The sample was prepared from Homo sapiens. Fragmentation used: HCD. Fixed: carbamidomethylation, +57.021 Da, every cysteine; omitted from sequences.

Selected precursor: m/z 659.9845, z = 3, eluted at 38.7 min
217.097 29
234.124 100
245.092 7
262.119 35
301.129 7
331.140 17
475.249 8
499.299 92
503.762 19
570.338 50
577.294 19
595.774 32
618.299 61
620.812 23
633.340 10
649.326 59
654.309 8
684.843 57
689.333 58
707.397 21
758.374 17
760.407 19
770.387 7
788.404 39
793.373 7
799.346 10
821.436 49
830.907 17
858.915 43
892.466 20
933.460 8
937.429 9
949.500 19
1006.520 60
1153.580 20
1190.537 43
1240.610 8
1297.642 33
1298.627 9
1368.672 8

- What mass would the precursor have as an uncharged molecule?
  1976.932 Da, found by subtracting 1.00728 from the m/z and multiplying the difference by 3.

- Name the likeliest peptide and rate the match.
  NFGGSFAGSFGGAGGHAPGVAR
Posterior probability: 0.99
Other candidates: none in contention

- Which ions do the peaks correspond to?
  a2: 234.12
y5: 499.30
y12: 1006.52
y15²⁺: 649.33
y16²⁺: 684.84
y6: 570.34
y9: 821.44
y20²⁺: 858.92
b2: 262.12
y15: 1297.64
y14²⁺: 620.81
y7: 707.40
y10: 892.47
y13: 1153.58
y13²⁺: 577.29
y12²⁺: 503.76
y11: 949.50
y17²⁺: 758.37
y14: 1240.61
y16: 1368.67
parent-NH3³⁺: 654.31
y11²⁺: 475.25
y18-NH3²⁺: 793.37
b2-NH3: 245.09
b3-H2O: 301.13

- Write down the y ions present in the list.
  y5, y6, y7, y9, y10, y11, y12, y13, y14, y15, y16, y17 and y20.

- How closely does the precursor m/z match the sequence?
  A theoretical m/z of 659.9820 puts the error at +3.8 ppm.